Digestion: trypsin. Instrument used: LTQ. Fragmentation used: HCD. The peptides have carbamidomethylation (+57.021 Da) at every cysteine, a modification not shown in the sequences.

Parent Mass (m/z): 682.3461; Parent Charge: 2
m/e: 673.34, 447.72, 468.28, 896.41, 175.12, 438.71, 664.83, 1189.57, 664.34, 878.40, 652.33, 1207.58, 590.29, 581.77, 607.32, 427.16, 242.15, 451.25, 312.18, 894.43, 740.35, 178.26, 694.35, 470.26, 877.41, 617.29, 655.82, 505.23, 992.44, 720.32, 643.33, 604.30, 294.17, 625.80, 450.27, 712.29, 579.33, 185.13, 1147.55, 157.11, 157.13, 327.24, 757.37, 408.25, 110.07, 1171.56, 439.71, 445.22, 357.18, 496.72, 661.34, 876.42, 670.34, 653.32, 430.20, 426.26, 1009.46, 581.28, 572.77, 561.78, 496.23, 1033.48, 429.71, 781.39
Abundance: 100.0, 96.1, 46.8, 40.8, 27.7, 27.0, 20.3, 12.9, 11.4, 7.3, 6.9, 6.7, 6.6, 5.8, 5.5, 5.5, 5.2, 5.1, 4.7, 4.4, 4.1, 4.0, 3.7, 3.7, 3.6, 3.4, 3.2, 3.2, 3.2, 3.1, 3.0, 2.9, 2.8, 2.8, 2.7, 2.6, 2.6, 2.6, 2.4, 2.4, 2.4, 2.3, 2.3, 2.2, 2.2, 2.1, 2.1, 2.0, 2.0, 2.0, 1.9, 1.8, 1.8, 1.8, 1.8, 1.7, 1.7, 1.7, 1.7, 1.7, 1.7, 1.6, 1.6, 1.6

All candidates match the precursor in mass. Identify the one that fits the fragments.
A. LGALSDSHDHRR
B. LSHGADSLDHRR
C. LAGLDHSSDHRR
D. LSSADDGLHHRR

Option C, LAGLDHSSDHRR. Per candidate, the matched b and y ions number 11 for A, 7 for B, 20 for C and 6 for D.

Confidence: 99%
Fragment matches: 673.34 prec-H2O 2+; 447.72 y7 2+; 468.28 y3; 896.41 b9; 175.12 y1; 438.71 y7-H2O 2+; 1189.57 b11; 878.40 b9-H2O; 652.33 y5-H2O; 590.29 y10 2+; 581.77 y10-NH3 2+; 607.32 b6; 427.16 internal DHSS; 242.15 b3; 451.25 y3-NH3; 894.43 y7; 740.35 y6-NH3; 694.35 b7; 470.26 b5; 877.41 y7-NH3; 617.29 y11-NH3 2+; 505.23 y8 2+; 992.44 y8-NH3; 294.17 internal HR; 625.80 y11 2+; 450.27 y3-H2O; 579.33 a6; 185.13 b2; 157.11 y1-H2O; 157.13 a2; 757.37 y6; 110.07 immonium H; 1171.56 b11-H2O; 439.71 b9-H2O 2+; 357.18 internal AGLD; 496.72 y8-NH3 2+; 876.42 y7-H2O; 670.34 y5; 653.32 y5-NH3; 1009.46 y8; 581.28 y10-H2O 2+; 561.78 y9 2+; 496.23 y8-H2O 2+; 1033.48 b10; 781.39 b8